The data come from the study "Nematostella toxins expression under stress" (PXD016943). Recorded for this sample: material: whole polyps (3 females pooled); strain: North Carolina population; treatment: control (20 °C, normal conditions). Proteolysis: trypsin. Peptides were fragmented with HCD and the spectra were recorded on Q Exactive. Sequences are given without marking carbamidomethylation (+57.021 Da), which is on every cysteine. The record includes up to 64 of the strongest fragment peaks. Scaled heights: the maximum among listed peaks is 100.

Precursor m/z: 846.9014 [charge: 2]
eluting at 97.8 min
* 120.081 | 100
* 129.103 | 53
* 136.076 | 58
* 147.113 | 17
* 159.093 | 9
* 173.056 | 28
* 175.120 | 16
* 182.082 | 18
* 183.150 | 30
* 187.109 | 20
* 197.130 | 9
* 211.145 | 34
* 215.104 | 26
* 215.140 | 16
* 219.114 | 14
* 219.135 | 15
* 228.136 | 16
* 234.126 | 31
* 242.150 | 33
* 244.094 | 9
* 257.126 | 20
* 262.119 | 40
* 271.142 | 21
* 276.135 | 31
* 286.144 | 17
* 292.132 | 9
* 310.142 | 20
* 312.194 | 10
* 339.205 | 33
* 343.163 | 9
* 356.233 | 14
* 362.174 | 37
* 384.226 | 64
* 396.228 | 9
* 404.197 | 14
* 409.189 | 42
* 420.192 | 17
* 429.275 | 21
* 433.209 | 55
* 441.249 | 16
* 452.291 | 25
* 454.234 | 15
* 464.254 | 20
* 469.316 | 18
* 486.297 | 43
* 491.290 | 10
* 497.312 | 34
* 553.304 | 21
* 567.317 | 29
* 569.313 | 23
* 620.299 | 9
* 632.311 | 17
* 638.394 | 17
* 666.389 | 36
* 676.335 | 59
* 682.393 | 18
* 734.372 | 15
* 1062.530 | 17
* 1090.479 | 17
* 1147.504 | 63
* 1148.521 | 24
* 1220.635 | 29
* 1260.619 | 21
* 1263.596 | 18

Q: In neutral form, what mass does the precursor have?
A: Neutral mass = 2 × (m/z − 1.00728) = 1691.788 Da.

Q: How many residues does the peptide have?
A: Residue count: 15.

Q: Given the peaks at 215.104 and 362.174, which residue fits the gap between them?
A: Between the peaks lies a gap of 147.070, matching phenylalanine (F), for which the residue mass is 147.068.

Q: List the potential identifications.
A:
- DVFAIGDCNNTPEIK, 0.99

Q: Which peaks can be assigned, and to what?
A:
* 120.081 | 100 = immonium F
* 129.103 | 53 = y1-H2O+
* 136.076 | 58 = ?
* 147.113 | 17 = y1+
* 159.093 | 9 = ?
* 173.056 | 28 = ?
* 175.120 | 16 = ?
* 182.082 | 18 = ?
* 183.150 | 30 = ?
* 187.109 | 20 = a2+
* 197.130 | 9 = ?
* 211.145 | 34 = ?
* 215.104 | 26 = b2+
* 215.140 | 16 = ?
* 219.114 | 14 = ?
* 219.135 | 15 = ?
* 228.136 | 16 = ?
* 234.126 | 31 = ?
* 242.150 | 33 = internal AIG
* 244.094 | 9 = ?
* 257.126 | 20 = ?
* 262.119 | 40 = ?
* 271.142 | 21 = ?
* 276.135 | 31 = ?
* 286.144 | 17 = internal IGD
* 292.132 | 9 = ?
* 310.142 | 20 = ?
* 312.194 | 10 = ?
* 339.205 | 33 = ?
* 343.163 | 9 = ?
* 356.233 | 14 = ?
* 362.174 | 37 = b3+
* 384.226 | 64 = ?
* 396.228 | 9 = ?
* 404.197 | 14 = ?
* 409.189 | 42 = ?
* 420.192 | 17 = ?
* 429.275 | 21 = ?
* 433.209 | 55 = b4+
* 441.249 | 16 = ?
* 452.291 | 25 = ?
* 454.234 | 15 = ?
* 464.254 | 20 = ?
* 469.316 | 18 = ?
* 486.297 | 43 = y4+
* 491.290 | 10 = ?
* 497.312 | 34 = ?
* 553.304 | 21 = ?
* 567.317 | 29 = ?
* 569.313 | 23 = ?
* 620.299 | 9 = ?
* 632.311 | 17 = ?
* 638.394 | 17 = ?
* 666.389 | 36 = ?
* 676.335 | 59 = ?
* 682.393 | 18 = ?
* 734.372 | 15 = ?
* 1062.530 | 17 = ?
* 1090.479 | 17 = y9+
* 1147.504 | 63 = y10+
* 1148.521 | 24 = ?
* 1220.635 | 29 = ?
* 1260.619 | 21 = ?
* 1263.596 | 18 = ?